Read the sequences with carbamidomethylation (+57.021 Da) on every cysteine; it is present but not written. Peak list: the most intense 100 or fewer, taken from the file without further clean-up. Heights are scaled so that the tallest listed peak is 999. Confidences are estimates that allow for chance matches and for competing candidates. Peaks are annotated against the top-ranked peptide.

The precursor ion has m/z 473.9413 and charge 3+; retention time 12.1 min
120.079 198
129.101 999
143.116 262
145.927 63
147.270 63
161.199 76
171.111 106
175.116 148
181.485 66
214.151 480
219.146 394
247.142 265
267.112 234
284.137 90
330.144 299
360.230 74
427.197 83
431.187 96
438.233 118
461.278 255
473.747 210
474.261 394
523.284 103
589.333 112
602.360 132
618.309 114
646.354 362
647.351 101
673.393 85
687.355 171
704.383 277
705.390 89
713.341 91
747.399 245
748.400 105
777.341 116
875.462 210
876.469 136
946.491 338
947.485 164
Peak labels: 175.116 = y(1), 360.230 = y(3), 461.278 = y(4), 589.333 = y(5), 646.354 = y(6), 747.399 = y(7), 875.462 = y(9), 438.233 = y(9)^2, 946.491 = y(10), 523.284 = y(11)^2, 602.360 = b(6), 673.393 = b(7), 120.079 = imm F, 748.400 = y(7)+i, 876.469 = y(9)+i
Best match: KVFVAGATGQTGKR
Confidence in the match: 0.99
Modifications: none
Chemical formula: C62H106N20O18
Theoretical neutral mass: 1418.7994 Da
Mass error: +1.9 ppm
Bonds covered: 10 of 13
Protein's organism: Arabidopsis thaliana
Neutral mass: 1418.802 Da

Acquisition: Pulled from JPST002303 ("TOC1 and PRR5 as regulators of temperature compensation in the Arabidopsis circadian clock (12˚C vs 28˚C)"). This sample is of Arabidopsis thaliana origin. The protease used was trypsin. Data were collected with HCD fragmentation on Orbitrap Exploris 480.